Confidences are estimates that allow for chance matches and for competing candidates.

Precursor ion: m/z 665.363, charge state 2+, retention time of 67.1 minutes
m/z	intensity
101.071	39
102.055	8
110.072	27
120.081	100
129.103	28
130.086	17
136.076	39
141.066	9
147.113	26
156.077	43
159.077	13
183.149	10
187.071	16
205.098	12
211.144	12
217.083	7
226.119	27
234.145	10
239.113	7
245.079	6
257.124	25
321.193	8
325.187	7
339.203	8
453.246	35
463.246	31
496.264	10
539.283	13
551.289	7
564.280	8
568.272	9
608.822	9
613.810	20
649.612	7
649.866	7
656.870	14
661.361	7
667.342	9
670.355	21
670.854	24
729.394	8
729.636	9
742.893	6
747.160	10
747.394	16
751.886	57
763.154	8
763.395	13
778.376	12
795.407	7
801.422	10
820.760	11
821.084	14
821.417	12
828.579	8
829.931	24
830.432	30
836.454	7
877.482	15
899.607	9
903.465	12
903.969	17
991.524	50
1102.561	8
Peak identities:
- 156.077: y1 +H
- 257.124: y2 +T
- 453.246: y4 +PV
- 568.272: y5 +D
- 667.342: y6 +V
- 795.407: y7 +Q
- 991.524: y9 +PV
- 496.264: y9^2
- 608.822: y11^2 +PQ
- 211.144: b2 +LP
- 339.203: b3 +Q
- 877.482: b8
- 239.113: y2-H2O
- 778.376: y7-NH3
- 1102.561: y10-NH3
- 551.289: y10-H2O^2
- 321.193: b3-H2O
- 183.149: a2
- 325.187: internal QPV
- 539.283: internal PVQVD
- 101.071: Imm-Q
- 110.072: Imm-H
ID: LPQPVQVDPVTH
Match probability: 99%
Next best: none in contention
Modified residues: none
Formula: C60H96N16O18
Calculated monoisotopic mass: 1328.7089 Da
Backbone bonds with an ion: 9 of 11
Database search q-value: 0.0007
Protein's organism: Mus musculus
Cleavage: one end was not made by the enzyme

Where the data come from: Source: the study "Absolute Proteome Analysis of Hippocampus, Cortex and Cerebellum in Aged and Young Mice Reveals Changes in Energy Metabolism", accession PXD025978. The sample was sourced from Mus musculus. Recorded for this sample: strain: C57BL/10J; extract: SDS lysate, MED FASP LysC and trypsin digest. Enzyme: trypsin. Instrument = Q Exactive HF; fragmentation = HCD.